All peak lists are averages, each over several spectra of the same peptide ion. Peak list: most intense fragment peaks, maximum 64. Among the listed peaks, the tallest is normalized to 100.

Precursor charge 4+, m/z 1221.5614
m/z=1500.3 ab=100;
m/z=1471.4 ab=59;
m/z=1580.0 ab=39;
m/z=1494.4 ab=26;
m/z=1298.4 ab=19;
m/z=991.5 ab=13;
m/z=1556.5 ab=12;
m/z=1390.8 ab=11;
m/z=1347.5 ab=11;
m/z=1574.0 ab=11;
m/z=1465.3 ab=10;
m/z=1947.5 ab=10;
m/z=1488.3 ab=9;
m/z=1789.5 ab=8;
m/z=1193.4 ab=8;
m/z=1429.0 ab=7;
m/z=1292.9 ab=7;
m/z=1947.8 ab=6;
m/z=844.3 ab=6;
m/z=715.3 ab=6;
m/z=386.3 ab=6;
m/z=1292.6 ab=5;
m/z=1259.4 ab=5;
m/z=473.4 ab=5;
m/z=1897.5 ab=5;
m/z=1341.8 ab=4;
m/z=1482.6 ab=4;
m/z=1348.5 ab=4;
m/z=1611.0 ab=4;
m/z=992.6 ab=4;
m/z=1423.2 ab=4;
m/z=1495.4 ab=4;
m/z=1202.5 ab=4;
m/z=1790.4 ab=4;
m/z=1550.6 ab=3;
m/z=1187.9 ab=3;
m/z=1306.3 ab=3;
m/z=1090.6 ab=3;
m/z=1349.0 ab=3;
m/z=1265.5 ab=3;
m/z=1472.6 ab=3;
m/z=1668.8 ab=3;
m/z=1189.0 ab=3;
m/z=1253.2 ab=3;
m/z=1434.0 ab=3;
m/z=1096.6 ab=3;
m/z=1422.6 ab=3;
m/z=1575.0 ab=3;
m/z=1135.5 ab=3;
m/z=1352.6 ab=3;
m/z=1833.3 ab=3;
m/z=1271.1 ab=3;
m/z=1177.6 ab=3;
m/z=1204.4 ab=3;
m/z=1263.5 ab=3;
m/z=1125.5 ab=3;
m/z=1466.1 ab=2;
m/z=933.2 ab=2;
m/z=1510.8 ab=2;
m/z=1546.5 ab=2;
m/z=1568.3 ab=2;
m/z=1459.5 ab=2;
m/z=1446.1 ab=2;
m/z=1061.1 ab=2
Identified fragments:
- y4+, 386.3
- y5+ +S, 473.4
- y7+ +NQ, 715.3
- y8+ +E, 844.3
- y9+ +F, 991.5
- y10+ +V, 1090.6
- y25++, 1446.1
- y27++ +QQ, 1574.0
- b9+, 1096.6
- b11+ +QQ, 1352.6
- b20++, 1253.2
- b25++, 1546.5
- b26++ +E, 1611.0
- b29++ +DEL, 1789.5
- b31++ +SE, 1897.5
- b37+++, 1500.3
- b40+++ +PAA, 1580.0
- y11-NH3+, 1202.5
- y39-H2O+++ or y39-NH3+++, 1556.5
- y9+ isotope, 992.6
Possible sequences:
#1 AQQQQQQQQQQQQQQQQQQQQHSSFEDELSEVFENQSPAAK, 0.90
Modified residues: none; Calculated mass: 4882.2163 Da; Intensity explained: 46%; Backbone bonds with an ion: 15 of 40; From protein: Chromogranin-A (Chga, P10354); Organism: Rattus norvegicus; Stretches of unproven order: A1-Q9, Q21-F25, D27-L29, S30-E31, N35-Q36, P38-A40

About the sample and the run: The sample analysed here came from Rattus norvegicus. The technique used to fragment the peptides was CID. Expect fragment mass errors of up to 0.5 m/z.